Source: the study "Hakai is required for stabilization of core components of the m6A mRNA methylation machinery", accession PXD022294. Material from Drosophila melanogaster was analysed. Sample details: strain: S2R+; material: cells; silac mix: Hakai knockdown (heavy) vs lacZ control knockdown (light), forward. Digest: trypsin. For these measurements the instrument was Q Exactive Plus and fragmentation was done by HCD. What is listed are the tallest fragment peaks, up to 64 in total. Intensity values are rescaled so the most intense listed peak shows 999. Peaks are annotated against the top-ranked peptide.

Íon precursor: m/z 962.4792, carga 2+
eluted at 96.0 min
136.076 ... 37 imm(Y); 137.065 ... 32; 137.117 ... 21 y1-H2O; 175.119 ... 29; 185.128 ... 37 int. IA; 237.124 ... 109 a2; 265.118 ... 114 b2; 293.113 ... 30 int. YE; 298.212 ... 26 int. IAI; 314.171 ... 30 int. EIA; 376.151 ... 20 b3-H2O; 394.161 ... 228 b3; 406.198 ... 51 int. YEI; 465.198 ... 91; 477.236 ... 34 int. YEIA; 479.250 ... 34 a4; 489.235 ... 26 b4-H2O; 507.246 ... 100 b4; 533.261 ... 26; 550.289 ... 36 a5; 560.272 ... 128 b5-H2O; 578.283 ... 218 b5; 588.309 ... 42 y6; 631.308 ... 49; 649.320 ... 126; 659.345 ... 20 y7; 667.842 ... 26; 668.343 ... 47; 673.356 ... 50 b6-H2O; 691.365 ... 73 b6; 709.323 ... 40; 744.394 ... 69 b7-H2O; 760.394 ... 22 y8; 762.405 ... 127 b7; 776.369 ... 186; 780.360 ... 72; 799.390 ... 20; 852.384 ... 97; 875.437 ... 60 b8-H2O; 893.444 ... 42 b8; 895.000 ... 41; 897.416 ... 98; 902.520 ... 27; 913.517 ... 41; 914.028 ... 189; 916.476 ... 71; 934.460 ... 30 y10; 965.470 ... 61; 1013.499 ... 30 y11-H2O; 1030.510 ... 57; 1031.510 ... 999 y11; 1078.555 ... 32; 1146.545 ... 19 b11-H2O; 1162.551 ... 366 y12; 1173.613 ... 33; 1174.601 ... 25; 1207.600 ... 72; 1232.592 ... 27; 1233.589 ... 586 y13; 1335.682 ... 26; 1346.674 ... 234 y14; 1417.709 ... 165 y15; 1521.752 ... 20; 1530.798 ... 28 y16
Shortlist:
1. TYEIAIAMPSSTASSSATK[+8.0142] [almost certain]
Modifications: a heavy SILAC label on K19; Calculated mass: 1922.9387 Da; Bonds covered: 11 of 18; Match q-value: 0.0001; Protein's organism: Drosophila melanogaster; Order taken from the database: T1-Y2, S14-K19